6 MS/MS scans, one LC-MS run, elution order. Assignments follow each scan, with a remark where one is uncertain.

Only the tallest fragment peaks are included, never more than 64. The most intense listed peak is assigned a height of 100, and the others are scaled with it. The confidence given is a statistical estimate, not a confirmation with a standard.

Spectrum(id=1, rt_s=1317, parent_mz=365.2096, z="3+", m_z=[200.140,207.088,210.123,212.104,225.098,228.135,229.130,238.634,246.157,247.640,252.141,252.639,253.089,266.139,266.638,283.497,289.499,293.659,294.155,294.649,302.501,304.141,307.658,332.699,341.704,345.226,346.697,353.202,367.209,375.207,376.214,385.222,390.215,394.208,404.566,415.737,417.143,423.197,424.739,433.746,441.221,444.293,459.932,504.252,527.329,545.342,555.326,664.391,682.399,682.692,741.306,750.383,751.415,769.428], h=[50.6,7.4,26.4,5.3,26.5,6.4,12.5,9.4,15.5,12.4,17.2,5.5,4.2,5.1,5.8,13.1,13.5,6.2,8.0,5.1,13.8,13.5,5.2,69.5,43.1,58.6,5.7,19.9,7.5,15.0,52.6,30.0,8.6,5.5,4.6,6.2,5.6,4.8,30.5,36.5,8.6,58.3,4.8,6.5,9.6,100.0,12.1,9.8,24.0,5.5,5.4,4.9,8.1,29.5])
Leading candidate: QVPSHTVVAR [high, 99%]
Modified residues: none; Matched intensity: 77%; Neutral mass: 1092.607 Da
Interpreted peaks:
246.157	y2
345.226	y3
444.293	y4
545.342	y5
682.399	y6
341.704	y6++
769.428	y7
385.222	y7++
433.746	y8++
289.499	y8+++
228.135	b2
375.207	b7++
424.739	b8++
229.130	y2-NH3
527.329	y5-H2O
664.391	y6-H2O
332.699	y6-H2O++
751.415	y7-H2O
376.214	y7-H2O++
210.123	b2-H2O
394.208	b4-H2O
266.139	b5-H2O++
415.737	b8-H2O++
200.140	a2
207.088	internal SH-H2O
225.098	internal SH
423.197	internal PSHT

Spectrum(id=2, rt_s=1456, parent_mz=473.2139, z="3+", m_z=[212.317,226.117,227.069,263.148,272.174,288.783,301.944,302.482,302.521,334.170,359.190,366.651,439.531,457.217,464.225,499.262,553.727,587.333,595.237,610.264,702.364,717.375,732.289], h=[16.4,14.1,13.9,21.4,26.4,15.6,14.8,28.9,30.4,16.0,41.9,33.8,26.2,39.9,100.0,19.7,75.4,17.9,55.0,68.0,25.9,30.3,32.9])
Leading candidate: TPLGDTTHTC[+119.0041]PR [low, 40%]
Neutral mass: 1416.620 Da
Interpreted peaks:
272.174	y2
595.237	y4
732.289	y5
366.651	y5++
553.727	y9++
610.264	y10++
439.531	y11+++

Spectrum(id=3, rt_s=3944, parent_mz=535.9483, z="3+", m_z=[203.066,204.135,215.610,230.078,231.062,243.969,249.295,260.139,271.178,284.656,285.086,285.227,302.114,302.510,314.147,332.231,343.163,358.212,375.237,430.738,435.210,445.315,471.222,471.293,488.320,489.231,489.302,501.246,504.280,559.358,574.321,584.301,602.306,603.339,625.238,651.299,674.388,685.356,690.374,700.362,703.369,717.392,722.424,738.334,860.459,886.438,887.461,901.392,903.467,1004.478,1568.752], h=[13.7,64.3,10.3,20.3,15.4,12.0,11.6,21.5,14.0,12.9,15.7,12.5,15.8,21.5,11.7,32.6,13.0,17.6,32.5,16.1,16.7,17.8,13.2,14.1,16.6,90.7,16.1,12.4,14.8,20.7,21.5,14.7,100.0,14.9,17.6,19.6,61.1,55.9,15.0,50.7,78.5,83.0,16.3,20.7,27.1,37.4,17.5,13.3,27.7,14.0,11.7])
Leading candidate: KSASDLTWDNLK[+43.0058]GK [fairly high, 90%]
Modified residues: carbamylation on K12; Matched intensity: 50%; Neutral mass: 1604.823 Da
Interpreted peaks:
204.135	y2
375.237	y3
488.320	y4
717.392	y6
903.467	y7
489.231	b5
703.369	b7
1004.478	b9
358.212	y3-NH3
471.293	y4-NH3
700.362	y6-NH3
886.438	y7-NH3
471.222	b5-H2O
584.301	b6-H2O
685.356	b7-H2O
203.066	internal SD
230.078	internal DN
302.114	internal WD
343.163	internal DNL

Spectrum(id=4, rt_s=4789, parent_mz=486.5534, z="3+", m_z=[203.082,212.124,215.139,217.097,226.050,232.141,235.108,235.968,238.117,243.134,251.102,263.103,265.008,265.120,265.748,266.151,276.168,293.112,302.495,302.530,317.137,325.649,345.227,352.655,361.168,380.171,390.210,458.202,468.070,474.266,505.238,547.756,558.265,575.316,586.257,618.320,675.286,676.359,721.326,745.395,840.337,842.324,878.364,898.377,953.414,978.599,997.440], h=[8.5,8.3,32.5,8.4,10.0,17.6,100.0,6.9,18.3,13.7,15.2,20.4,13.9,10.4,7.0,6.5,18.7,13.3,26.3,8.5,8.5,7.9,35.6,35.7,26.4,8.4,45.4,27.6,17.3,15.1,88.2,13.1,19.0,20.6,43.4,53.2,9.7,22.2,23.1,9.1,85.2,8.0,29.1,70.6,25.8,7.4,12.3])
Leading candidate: DFTPVC[+119.0041]TTELGR [fairly high, 90%]
Modified residues: cysteinylation on C6; Matched intensity: 29%; Neutral mass: 1456.638 Da
Interpreted peaks:
232.141	y2
345.227	y3
474.266	y4
575.316	y5
676.359	y6
898.377	y7
997.440	y8
547.756	y9++
263.103	b2
235.108	a2

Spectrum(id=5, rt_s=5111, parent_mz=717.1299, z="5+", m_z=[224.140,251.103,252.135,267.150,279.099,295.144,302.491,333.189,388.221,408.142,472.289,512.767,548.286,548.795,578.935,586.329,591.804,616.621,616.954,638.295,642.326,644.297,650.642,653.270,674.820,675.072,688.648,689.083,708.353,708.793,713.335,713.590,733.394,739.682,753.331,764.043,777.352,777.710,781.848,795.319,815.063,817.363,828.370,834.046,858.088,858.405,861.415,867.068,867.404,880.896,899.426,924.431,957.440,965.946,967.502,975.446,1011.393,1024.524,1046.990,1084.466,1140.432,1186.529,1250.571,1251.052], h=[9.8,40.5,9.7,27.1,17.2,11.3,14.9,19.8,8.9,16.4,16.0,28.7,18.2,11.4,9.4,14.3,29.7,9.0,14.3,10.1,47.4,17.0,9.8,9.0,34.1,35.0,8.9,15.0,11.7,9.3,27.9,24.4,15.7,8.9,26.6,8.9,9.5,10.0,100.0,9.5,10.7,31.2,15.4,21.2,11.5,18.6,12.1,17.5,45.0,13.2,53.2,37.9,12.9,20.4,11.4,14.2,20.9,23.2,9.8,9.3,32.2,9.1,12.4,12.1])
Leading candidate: GLTEGLHGFHVHEFGDNTAGC[+119.0041]TSAGPHFNPLSR [low, 40%]
Neutral mass: 3580.613 Da
Interpreted peaks:
472.289	y4
586.329	y5
733.394	y6
967.502	y8
1024.524	y9
512.767	y9++
548.286	y10++
591.804	y11++
642.326	y12++
753.331	y13++
781.848	y14++
817.363	y15++
578.935	y16+++
616.954	y17+++
1084.466	y20++
867.404	b16++
924.431	b17++
616.621	b17+++
858.405	b16-H2O++
965.946	b18-H2O++

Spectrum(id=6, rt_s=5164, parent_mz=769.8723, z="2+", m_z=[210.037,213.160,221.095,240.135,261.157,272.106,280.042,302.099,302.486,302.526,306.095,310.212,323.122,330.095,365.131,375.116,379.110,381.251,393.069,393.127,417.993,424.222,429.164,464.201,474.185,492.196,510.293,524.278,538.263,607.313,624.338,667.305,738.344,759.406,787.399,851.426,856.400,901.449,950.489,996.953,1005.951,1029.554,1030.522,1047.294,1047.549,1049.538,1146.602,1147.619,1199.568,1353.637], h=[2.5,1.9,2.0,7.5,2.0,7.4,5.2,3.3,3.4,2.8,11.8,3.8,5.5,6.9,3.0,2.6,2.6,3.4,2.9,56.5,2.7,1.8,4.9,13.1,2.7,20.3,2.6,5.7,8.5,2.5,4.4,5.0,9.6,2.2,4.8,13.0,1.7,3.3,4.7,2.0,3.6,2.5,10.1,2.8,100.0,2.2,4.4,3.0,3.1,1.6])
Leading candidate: C[+119.0041]GLVPVLAENYNK [fairly high, 85%]
Modified residues: cysteinylation on C1; Matched intensity: 73%; Neutral mass: 1537.730 Da
Interpreted peaks:
261.157	y2
424.222	y3
538.263	y4
667.305	y5
738.344	y6
851.426	y7
950.489	y8
1047.549	y9
524.278	y9++
280.042	b2
393.127	b3
492.196	b4
1030.522	y9-NH3
375.116	b3-H2O
474.185	b4-H2O
365.131	a3
464.201	a4
213.160	internal LV
310.212	internal LVP
381.251	internal PVLA
510.293	internal PVLAE
624.338	internal PVLAEN

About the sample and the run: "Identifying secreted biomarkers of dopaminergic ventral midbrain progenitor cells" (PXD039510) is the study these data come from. Sample species: Homo sapiens. Secreted proteins from human embryonic stem cell-derived caudal (dopaminergic) and rostral ventral midbrain progenitor cultures were compared by shotgun proteomics to find supernatant biomarkers for quality control of cell therapy products for Parkinson's disease. The two variants differ only by FGF8b addition at day 9 for the caudal condition; global supernatant and extracellular-vesicle enriched fractions were analysed. Recorded for this sample: method: label-free LC-MS/MS, Q Exactive HF-X. Digestion: trypsin. Spectra were acquired by HCD fragmentation.